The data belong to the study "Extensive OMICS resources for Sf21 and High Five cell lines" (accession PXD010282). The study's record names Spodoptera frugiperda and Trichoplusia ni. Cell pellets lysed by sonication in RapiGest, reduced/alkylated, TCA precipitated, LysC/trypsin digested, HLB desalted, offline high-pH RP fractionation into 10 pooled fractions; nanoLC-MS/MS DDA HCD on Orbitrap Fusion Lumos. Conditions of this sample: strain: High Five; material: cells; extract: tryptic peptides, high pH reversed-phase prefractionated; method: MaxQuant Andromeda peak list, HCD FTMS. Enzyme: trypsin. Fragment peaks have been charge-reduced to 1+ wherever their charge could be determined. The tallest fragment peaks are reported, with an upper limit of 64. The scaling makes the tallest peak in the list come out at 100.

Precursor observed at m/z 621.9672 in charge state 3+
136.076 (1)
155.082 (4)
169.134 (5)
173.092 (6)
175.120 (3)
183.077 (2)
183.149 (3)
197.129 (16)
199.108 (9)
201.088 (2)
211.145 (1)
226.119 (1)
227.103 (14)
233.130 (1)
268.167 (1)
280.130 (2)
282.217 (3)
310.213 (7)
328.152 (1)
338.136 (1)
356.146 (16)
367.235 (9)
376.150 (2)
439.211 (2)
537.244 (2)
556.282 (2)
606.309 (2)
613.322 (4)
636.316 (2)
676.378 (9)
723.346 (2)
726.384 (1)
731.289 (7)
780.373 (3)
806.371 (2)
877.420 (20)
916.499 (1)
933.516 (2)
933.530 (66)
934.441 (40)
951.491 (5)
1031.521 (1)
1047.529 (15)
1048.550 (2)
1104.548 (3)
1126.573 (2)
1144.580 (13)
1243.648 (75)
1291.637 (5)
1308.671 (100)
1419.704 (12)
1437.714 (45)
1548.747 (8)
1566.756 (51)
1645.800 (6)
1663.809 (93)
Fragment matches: 136.076 [Y immonium]; 173.092 [a2]; 175.120 [y1]; 183.077 [b2-H2O]; 183.149 [int. PL-CO]; 199.108 [int. PE-CO]; 201.088 [b2]; 211.145 [int. PL]; 227.103 [int. PE]; 280.130 [b3-H2O]; 338.136 [int. PEE-H2O]; 356.146 [int. PEE]; 376.150 [int. PYD]; 606.309 [y9++]; 676.378 [y5]; 731.289 [int. PEEPYD]; 916.499 [y7-NH3]; 933.530 [y7]; 1031.521 [y8-NH3]; 1048.550 [y8]; 1291.637 [y10-NH3]; 1308.671 [y10]; 1419.704 [y11-H2O]; 1437.714 [y11]; 1548.747 [y12-H2O]; 1566.756 [y12]; 1645.800 [y13-H2O]; 1663.809 [y13]
Proposed sequence: EAPEEPYDTRPLYQR
Chance of being right: 0.99
PTMs: none
Formula: C82H122N22O28
Matched intensity: 66%